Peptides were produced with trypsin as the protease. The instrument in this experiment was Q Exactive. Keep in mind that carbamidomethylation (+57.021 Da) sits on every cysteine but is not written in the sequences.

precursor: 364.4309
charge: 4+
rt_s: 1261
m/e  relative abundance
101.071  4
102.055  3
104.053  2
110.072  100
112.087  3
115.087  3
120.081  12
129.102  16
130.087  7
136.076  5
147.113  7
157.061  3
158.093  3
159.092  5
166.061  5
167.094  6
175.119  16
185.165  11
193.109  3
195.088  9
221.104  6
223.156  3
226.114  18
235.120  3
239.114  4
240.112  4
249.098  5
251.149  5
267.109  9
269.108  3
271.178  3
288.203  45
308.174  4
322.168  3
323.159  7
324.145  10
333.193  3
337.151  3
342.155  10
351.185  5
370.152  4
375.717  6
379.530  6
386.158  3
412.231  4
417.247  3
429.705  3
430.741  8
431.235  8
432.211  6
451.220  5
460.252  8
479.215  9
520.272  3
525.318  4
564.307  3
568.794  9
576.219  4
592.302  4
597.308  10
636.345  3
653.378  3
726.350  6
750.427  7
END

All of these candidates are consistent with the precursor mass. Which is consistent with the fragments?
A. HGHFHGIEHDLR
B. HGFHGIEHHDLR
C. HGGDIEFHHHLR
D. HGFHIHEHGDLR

Result: D, HGFHIHEHGDLR. Matches (b and y ions) = 6 for A, 6 for B, 3 for C and 12 for D.

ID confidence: 99%
Marked peaks: imm. H (110.072), y2 (288.203), y1 (175.119), imm. F (120.081), b3-H2O (324.145), y5 (597.308), b3 (342.155), int(HE) (267.109), b4 (479.215), b2 (195.088), y4 (460.252), y6 (726.350), a2 (167.094), y7^2+ (432.211), int(HI) (251.149), a4 (451.220), int(HE-H2O) (249.098), b5 (592.302), int(HE-CO) (239.114), b4^2+ (240.112), imm. E (102.055), y1-NH3 (158.093), y2-NH3 (271.178), a5 (564.307), int(HI-CO) (223.156), b7^2+ (429.705), imm. R-NH3 (112.087)